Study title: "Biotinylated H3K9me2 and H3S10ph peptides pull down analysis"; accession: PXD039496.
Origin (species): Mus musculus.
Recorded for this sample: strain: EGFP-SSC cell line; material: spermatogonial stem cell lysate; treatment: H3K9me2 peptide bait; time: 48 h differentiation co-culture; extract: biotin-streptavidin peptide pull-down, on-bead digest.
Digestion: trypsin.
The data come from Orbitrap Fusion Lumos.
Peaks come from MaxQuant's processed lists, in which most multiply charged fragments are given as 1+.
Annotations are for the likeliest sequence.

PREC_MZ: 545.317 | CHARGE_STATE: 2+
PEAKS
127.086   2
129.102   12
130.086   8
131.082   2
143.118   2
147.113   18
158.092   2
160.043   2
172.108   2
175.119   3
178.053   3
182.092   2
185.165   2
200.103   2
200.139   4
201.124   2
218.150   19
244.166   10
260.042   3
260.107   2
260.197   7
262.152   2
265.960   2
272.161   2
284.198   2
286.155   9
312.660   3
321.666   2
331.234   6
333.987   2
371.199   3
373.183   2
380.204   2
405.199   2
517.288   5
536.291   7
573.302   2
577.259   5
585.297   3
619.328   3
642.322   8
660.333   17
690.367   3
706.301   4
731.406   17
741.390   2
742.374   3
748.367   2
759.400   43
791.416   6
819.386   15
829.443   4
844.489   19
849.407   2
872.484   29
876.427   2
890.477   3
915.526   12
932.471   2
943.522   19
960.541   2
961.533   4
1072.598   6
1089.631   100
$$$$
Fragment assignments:
y1 +K 147.113
y2 +A 218.150
y3 +L 331.234
b3 +RSE 373.183
b5 +IS 573.302
b6 +S 660.333
b7 +V 759.400
b7++ 380.204
b8 +L 872.484
b9 +A 943.522
y1-H2O 129.102
y1-NH3 130.086
y2-H2O 200.139
y2-NH3 201.124
b6-H2O 642.322
b6-H2O++ 321.666
b7-H2O 741.390
b7-NH3 742.374
b7-H2O++ 371.199
a7 731.406
a8 844.489
a9 915.526
precursor 1089.631
int. VLA 284.198
Candidates, best first:
- RSEISSVLAK [0.99]
Modified residues: none | Chemical formula: C46H84N14O16 | Theoretical neutral mass: 1088.6190 Da | Share of listed intensity explained: 71% | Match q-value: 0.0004 | From protein: ATP-dependent DNA helicase DDX31 (Ddx31, Q6NZQ2) | Measured neutral mass: 1088.619 Da | Stretches of unproven order: R1-E3, I4-S5